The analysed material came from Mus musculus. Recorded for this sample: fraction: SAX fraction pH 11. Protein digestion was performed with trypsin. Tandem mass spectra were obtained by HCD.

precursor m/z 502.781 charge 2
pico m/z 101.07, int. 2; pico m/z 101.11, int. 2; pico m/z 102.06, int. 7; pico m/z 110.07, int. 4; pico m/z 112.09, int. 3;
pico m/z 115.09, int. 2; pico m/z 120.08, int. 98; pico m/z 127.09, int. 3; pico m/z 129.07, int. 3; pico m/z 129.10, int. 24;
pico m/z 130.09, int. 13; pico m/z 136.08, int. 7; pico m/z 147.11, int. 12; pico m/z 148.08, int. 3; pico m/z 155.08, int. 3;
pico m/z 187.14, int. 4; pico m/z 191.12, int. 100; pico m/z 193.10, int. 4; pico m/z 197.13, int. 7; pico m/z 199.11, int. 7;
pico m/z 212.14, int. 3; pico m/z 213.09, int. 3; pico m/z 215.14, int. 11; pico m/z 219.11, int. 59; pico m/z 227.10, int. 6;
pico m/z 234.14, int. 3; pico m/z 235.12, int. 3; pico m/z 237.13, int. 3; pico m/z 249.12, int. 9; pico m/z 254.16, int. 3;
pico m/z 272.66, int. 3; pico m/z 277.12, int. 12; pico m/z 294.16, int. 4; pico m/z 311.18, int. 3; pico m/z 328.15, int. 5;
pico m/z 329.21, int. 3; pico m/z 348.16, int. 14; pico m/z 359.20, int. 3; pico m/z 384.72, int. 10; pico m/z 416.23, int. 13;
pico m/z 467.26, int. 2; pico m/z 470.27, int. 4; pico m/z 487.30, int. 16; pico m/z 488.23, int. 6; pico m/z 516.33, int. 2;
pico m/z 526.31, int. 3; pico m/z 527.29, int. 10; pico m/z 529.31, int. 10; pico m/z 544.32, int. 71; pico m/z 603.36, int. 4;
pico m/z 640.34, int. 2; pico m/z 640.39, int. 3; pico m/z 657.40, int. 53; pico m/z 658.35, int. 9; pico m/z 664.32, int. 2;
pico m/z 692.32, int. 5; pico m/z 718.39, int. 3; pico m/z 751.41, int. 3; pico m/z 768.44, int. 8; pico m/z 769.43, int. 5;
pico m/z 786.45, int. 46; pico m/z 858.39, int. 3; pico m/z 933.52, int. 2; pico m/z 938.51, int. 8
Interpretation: AFEIGPRSK
Posterior probability: 99%
PTMs: none
Calculated mass: 1003.5451 Da
Matched intensity: 80%
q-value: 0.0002
Species: Mus musculus
Precursor neutral mass: 1003.547 Da
Order not shown by the fragments: P6-R7
Assigned peaks:
101.11  imm(K)
102.06  imm(E)
112.09  imm(R-NH3)
120.08  imm(F)
127.09  int(GP-CO)
129.10  y1-H2O
130.09  y1-NH3
147.11  y1
155.08  int(GP)
191.12  a2
219.11  b2
234.14  y2
249.12  int(FE-CO)
254.16  int(PR)
272.66  y5(2+)
277.12  int(FE)
311.18  int(GPR)
329.21  y6(2+)
348.16  b3
384.72  y7-H2O(2+)
467.26  y8(2+)
470.27  y4-NH3
487.30  y4
526.31  y5-H2O
527.29  y5-NH3
544.32  y5
657.40  y6
768.44  y7-H2O
769.43  y7-NH3
786.45  y7
933.52  y8